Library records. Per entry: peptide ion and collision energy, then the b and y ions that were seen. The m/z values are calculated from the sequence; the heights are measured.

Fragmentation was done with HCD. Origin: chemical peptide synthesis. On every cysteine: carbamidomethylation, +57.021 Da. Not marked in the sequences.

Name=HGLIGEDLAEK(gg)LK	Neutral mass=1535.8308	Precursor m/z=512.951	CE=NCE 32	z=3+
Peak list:
{147.113, 9} y1, {195.088, 6} b2,
{260.197, 9} y2, {304.164, 3} b6 2+,
{308.172, 12} b3, {351.711, 3} y5 2+,
{361.677, 2} b7 2+, {408.253, 2} y6 2+,
{421.256, 24} b4, {478.277, 15} b5,
{502.335, 23} y3, {607.320, 15} b6,
{631.377, 42} y4, {702.414, 71} y5,
{722.347, 100} b7, {815.499, 7} y6,
{835.431, 18} b8, {906.468, 5} b9,
{930.525, 6} y7, {1035.510, 2} b10

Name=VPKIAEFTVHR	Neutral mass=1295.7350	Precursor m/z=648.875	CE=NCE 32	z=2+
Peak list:
{175.119, 18} y1, {197.128, 16} b2,
{312.178, 6} y2, {325.223, 23} b3,
{411.246, 5} y3, {438.307, 27} b4,
{486.767, 2} y8 2+, {509.345, 7} b5,
{512.294, 11} y4, {550.814, 32} y9 2+,
{599.341, 97} y10 2+, {638.387, 3} b6,
{659.362, 23} y5, {785.456, 1} b7,
{788.405, 29} y6, {859.442, 100} y7,
{972.526, 77} y8, {1100.621, 31} y9,
{1122.631, 2} b10, {1197.674, 5} y10

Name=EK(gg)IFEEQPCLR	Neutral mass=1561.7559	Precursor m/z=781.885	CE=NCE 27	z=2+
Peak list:
{175.119, 5} y1, {372.188, 19} b2,
{485.272, 27} b3, {545.286, 62} y4,
{632.340, 6} b4, {673.345, 19} y5,
{717.364, 4} y10 2+, {761.383, 3} b5,
{802.388, 30} y6, {931.430, 35} y7,
{1018.484, 9} b7, {1078.499, 100} y8,
{1191.583, 70} y9